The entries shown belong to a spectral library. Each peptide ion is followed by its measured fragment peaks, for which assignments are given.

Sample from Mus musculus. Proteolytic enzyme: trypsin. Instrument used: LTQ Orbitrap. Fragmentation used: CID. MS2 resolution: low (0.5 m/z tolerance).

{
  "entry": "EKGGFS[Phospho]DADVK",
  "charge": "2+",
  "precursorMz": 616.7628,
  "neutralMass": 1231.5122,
  "peaks": {"246.25": [6, "y2"], "418.76": 1, "432.37": 1, "480.22": 1, "496.06": 1, "501.23": 1, "504.10": 1, "519.41": 1, "544.12": 1, "547.54": 1, "551.51": 8, "558.80": 11, "559.44": 4, "567.53": 22, "568.41": 10, "570.56": 1, "577.50": 1, "583.99": 17, "584.77": 3, "597.01": 1, "599.01": 4, "604.98": 1, "607.81": [100, "precursor-H2O²⁺"], "640.41": 1, "783.25": 2, "871.46": 2, "969.24": [12, "b9-H2O"], "970.38": 5, "975.33": [2, "y9"], "987.24": [2, "b9"], "1068.29": 2}
}
Confidence: near certain, 99%

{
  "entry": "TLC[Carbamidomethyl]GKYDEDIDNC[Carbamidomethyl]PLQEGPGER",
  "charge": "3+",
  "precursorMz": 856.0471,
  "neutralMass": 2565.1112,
  "peaks": {"458.19": [30, "y4"], "491.80": [28, "y9²⁺"], "515.24": [69, "y5"], "516.23": [23, "y5 iso1"], "571.94": [26, "y10²⁺"], "583.81": 10, "626.22": [9, "y6-H2O"], "644.33": [55, "y6"], "645.32": [15, "y6 iso1"], "683.93": 32, "686.24": [36, "y12²⁺"], "704.10": 11, "721.19": 9, "734.12": 10, "739.43": 9, "771.56": 15, "772.27": [34, "y7"], "775.21": 12, "778.74": 11, "783.74": [14, "b13-H2O²⁺"], "784.66": [57, "y20³⁺"], "789.73": 14, "792.48": 39, "793.48": 62, "831.53": 12, "838.36": [32, "b7"], "844.84": 16, "885.14": 15, "889.98": 10, "898.20": [20, "b15²⁺"], "912.64": 10, "944.08": 9, "953.23": 11, "962.14": [66, "b16²⁺"], "963.17": 15, "969.90": 15, "982.46": [100, "y9"], "983.51": [36, "y9 iso1"], "1008.70": 20, "1018.11": 44, "1018.86": 11, "1026.47": [73, "b17²⁺"], "1027.41": 12, "1045.97": [21, "b18-H2O²⁺"], "1054.81": [17, "b18²⁺"], "1055.84": 9, "1063.51": 9, "1123.63": 12, "1142.56": [9, "y10"], "1167.98": 19, "1176.42": [24, "y20²⁺"], "1177.16": 31, "1179.25": 16, "1187.94": [11, "b21-NH3²⁺ or b21-H2O²⁺"], "1195.42": [33, "b10"], "1196.46": 28, "1197.09": 44, "1238.53": 48, "1239.62": 15, "1240.65": 11, "1311.31": 14, "1424.49": [15, "b12"], "1584.18": 19, "1585.14": 12}
}
Confidence: near certain, 99%

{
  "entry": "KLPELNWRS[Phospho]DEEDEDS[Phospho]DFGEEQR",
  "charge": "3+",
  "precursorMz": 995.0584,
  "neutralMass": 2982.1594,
  "peaks": {"432.16": 1, "451.26": 1, "611.46": 2, "618.25": [3, "y5"], "765.39": [3, "y6"], "766.22": [2, "y6 iso1"], "789.28": 1, "802.90": 1, "806.86": 1, "847.04": [5, "b13²⁺"], "864.05": 1, "888.59": 1, "911.20": 3, "914.18": 2, "915.06": 1, "923.72": 1, "924.64": [3, "y15-H3PO4²⁺"], "927.16": 1, "929.62": 8, "930.23": 10, "931.01": 2, "932.13": 1, "932.80": 1, "936.17": 2, "945.61": 1, "946.26": 2, "946.92": 1, "950.94": 5, "954.50": 1, "956.43": 12, "957.26": 6, "960.44": 1, "962.75": [100, "precursor-H3PO4³⁺"], "964.04": 2, "964.84": 2, "965.71": 2, "968.80": [3, "b15²⁺"], "970.41": 3, "971.17": 1, "975.86": 2, "983.05": 2, "1047.03": 3, "1052.71": 1, "1061.14": [5, "b17-H3PO4²⁺"], "1064.35": [3, "y9-H3PO4"], "1085.38": 1, "1096.35": 1, "1103.89": 1, "1109.86": [3, "b17²⁺"], "1145.20": 2, "1162.83": 1, "1184.00": 3, "1194.39": 1, "1201.98": 1, "1227.78": [4, "b20-H3PO4²⁺"], "1273.80": 5, "1276.72": 1, "1292.26": [3, "b21-H3PO4²⁺"], "1314.14": [2, "y20-H2O²⁺"], "1322.20": 2, "1323.12": 4, "1323.83": 1, "1371.75": [10, "y21²⁺"], "1517.47": 1}
}
Confidence: near certain, 99%

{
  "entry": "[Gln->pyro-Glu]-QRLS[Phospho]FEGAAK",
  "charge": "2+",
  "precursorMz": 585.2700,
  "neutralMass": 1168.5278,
  "peaks": {"346.18": 2, "381.33": 1, "450.39": 1, "519.81": 1, "527.22": 2, "536.49": [100, "precursor-H3PO4²⁺"], "537.50": 1, "545.38": 1, "546.36": 1, "548.12": 1, "552.71": 3, "560.16": 2, "560.77": 2, "566.06": 1, "576.32": [2, "precursor-H2O²⁺"], "622.31": [2, "y6"], "726.36": [1, "b6-H3PO4"], "789.17": 2, "804.25": 1, "824.29": [1, "b6"], "925.41": [1, "b9-H3PO4"], "952.28": [1, "b8"], "1023.30": 1, "1024.31": 1}
}
Confidence: near certain, 99%